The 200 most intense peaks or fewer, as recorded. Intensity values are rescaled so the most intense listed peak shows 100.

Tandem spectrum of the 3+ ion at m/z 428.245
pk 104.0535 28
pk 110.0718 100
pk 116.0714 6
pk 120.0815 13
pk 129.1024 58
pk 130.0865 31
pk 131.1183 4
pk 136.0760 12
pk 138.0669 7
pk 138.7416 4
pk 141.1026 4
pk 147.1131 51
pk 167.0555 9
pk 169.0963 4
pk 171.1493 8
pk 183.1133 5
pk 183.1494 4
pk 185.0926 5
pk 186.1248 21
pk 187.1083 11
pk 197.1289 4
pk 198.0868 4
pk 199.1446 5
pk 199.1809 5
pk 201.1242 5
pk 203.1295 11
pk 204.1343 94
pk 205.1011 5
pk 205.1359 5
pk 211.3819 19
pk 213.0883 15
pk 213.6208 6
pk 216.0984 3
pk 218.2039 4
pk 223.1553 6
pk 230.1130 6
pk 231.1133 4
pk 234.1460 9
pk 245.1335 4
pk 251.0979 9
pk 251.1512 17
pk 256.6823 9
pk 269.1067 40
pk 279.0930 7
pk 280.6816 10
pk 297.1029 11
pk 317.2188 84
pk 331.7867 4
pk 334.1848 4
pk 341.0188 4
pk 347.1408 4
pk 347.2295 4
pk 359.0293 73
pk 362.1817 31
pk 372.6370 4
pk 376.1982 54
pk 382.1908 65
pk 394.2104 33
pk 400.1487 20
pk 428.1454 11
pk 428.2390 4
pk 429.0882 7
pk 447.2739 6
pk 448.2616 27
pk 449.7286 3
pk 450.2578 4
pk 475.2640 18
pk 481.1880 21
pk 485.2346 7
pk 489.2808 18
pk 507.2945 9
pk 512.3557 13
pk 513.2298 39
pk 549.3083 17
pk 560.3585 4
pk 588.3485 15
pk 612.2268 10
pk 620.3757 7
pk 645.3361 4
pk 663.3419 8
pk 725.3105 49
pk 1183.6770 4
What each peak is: imm(M) = 104.0535, imm(H) = 110.0718, a1 = 116.0714, y1-H2O = 129.1024, y1-NH3 = 130.0865, y1 = 147.1131, y2-H2O = 186.1248, y2-NH3 = 187.1083, int. NT-H2O = 198.0868, y2 = 204.1343, y2 iso1 = 205.1359, int. NT = 216.0984, int. LH-CO = 223.1553, int. ML = 245.1335, int. LH = 251.1512, y3 = 317.2188, int. NTM = 347.1408, b3-H2O = 376.1982, b3 = 394.2104, y4 = 448.2616, b4-H2O = 489.2808, b4 = 507.2945, y5 = 549.3083, b5 = 620.3757, y6-H2O = 645.3361, y6 = 663.3419
Possible sequences: {"E[+14.0157]LHLLNTMLGK": "85%"}
Mods: methylation on E1 | Explained intensity: 51% | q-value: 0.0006 | Organism: Bacillus subtilis | Neutral mass: 1281.713 Da

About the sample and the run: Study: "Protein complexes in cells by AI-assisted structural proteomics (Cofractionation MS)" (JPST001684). Taxonomy: Bacillus subtilis subsp. subtilis str. 168. Conditions of this sample: strain: 168. The peptides result from digestion with trypsin. Measured on Q Exactive.